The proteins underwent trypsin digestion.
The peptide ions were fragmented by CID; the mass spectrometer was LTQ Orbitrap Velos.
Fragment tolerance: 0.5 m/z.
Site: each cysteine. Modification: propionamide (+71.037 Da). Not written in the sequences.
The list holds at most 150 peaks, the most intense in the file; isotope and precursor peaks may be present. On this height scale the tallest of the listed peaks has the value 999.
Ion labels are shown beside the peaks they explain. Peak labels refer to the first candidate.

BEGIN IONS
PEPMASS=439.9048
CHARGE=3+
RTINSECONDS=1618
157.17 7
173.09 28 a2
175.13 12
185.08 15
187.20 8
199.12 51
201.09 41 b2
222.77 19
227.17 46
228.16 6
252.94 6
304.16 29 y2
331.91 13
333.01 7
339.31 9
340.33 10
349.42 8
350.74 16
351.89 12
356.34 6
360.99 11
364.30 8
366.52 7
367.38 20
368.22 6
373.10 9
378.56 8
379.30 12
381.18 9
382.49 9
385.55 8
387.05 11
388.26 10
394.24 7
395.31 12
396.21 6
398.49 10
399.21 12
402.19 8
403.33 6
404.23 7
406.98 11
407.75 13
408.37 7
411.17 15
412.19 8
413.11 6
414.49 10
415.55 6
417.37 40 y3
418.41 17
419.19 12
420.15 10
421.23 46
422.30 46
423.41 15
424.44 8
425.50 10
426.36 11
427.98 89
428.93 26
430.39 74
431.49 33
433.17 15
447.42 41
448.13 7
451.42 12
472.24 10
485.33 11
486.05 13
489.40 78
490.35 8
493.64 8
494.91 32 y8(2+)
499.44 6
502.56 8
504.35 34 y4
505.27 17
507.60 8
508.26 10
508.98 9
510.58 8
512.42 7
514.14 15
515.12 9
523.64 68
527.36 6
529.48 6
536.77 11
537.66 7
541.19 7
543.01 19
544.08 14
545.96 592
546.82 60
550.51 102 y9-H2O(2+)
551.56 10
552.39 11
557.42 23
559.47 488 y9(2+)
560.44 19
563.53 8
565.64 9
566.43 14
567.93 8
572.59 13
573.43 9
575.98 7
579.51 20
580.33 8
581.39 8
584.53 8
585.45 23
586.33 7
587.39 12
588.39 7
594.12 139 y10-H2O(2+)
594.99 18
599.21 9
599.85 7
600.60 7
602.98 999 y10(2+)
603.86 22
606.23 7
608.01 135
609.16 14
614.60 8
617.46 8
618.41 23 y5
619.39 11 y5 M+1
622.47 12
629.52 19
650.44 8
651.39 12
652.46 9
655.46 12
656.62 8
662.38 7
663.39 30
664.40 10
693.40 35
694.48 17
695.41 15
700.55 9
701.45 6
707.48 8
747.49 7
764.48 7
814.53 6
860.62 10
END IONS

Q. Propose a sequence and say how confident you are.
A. ISEKLENSLER, confident

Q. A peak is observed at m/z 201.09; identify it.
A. The signal at m/z 201.09 is annotated b2: the first 2 residues (IS), charge 1+.

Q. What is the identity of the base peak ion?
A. Identity of m/z 602.98: y10(2+) - the last 10 residues (SEKLENSLER), charge 2+.

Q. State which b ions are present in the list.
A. b2.